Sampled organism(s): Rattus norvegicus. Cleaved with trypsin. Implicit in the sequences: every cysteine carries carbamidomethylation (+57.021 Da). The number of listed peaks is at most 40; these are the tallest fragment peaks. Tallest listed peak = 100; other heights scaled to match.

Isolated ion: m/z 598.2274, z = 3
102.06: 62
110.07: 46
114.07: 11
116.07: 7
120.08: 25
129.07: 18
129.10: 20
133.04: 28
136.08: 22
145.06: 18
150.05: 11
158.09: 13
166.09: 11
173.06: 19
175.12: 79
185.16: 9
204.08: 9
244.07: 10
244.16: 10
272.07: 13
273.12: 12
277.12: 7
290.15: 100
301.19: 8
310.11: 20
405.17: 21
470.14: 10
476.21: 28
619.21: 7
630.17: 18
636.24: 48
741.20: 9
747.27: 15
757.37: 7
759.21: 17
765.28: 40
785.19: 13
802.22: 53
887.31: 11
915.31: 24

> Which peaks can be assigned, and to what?
290.15 (y2) | 175.12 (y1) | 102.06 (imm. E) | 802.22 (b6) | 636.24 (y5) | 110.07 (imm. H) | 765.28 (y6) | 133.04 (imm. C(cam)) | 476.21 (y4) | 915.31 (b7) | 405.17 (y3) | 310.11 (int(HGD)) | 173.06 (b1) | 145.06 (a1) | 630.17 (b4) | 747.27 (y6-H2O) | 158.09 (y1-NH3) | 273.12 (y2-NH3) | 887.31 (a7) | 470.14 (int(CHGD)) | 619.21 (y5-NH3)

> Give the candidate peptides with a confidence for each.
(carb)-ECCHGDLLECADDR
Confidence: 0.90
Alternatives: none